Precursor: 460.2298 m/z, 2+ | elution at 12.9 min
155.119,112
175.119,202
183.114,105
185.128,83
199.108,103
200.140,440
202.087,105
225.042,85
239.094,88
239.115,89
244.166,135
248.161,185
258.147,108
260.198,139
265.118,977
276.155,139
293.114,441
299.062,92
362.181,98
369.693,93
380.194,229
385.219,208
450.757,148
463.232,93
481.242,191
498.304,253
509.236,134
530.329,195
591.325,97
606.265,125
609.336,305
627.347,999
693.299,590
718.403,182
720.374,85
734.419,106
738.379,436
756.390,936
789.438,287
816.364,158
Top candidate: YEELHTK - very strong, 99%
Calculated monoisotopic mass: 918.4447 Da
Matched intensity: 58%
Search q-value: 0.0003
Precursor neutral mass: 918.445 Da
Order not shown by the fragments: T6-K7
Assigned peaks: 248.16 y2; 385.22 y3; 498.30 y4; 627.35 y5; 756.39 y6; 293.11 b2; 609.34 y5-18; 738.38 y6-18; 369.69 y6-18(2+); 265.12 a2; 239.12 int(HT); 362.18 int(ELH-18); 380.19 int(ELH); 481.24 int(ELHT); 509.24 int(EELH)

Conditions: Organism: Aquifex aeolicus. Conditions of this sample: strain: VF5; material: cells; medium: SME mineral medium with H2/CO2 and thiosulfate; time: late exponential phase; extract: soluble fraction. Enzyme used for proteolysis: trypsin. MS instrument: Q Exactive | fragmentation: HCD.